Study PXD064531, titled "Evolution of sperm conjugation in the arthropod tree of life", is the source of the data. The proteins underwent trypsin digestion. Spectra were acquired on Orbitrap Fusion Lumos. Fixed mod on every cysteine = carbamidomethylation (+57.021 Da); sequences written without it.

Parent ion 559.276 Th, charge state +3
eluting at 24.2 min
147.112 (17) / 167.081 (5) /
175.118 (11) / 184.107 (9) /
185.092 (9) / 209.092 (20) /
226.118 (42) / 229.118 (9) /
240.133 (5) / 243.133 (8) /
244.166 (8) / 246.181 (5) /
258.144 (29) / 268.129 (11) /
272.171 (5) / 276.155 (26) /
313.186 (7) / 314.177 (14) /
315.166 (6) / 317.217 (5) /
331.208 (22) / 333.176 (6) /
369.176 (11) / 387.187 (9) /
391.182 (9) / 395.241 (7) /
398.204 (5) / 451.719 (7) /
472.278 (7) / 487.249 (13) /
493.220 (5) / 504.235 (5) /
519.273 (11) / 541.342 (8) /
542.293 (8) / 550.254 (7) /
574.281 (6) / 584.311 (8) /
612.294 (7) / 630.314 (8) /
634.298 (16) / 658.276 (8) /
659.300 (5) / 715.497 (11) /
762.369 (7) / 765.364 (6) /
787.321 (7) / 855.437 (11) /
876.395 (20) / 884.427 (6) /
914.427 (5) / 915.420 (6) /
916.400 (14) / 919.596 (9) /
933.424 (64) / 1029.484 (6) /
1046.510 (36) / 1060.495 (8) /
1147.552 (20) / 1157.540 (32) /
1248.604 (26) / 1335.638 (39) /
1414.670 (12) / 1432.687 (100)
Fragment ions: y(1) +K 147.112, y(2) +E 276.155, y(3) +D 391.182, y(4) +K 519.273, y(5) +D 634.298, y(7) +NQ 876.395, y(8) +G 933.424, y(9) +L 1046.510, y(10) +T 1147.552, y(10)(2+) 574.281, y(11) +T 1248.604, y(12) +S 1335.638, y(13) +P 1432.687, b(6) 630.314, b(11) 1157.540, y(2)-H2O 258.144, y(8)-H2O 915.420, y(8)-NH3 916.400, y(9)-NH3 1029.484, y(13)-H2O 1414.670, b(2)-H2O 226.118, b(6)-H2O 612.294, a(3) 313.186, internal PS-H2O 167.081, internal PS 185.092, internal PSTT 387.187
Assignment: DKPSTTLGNQDKDEK
Certainty: 0.99
Elemental formula: C68H114N20O29
Intensity explained: 64%
Cleavages seen: 12 of 14
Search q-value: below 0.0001
Stretches of unproven order: D1-K2, N9-Q10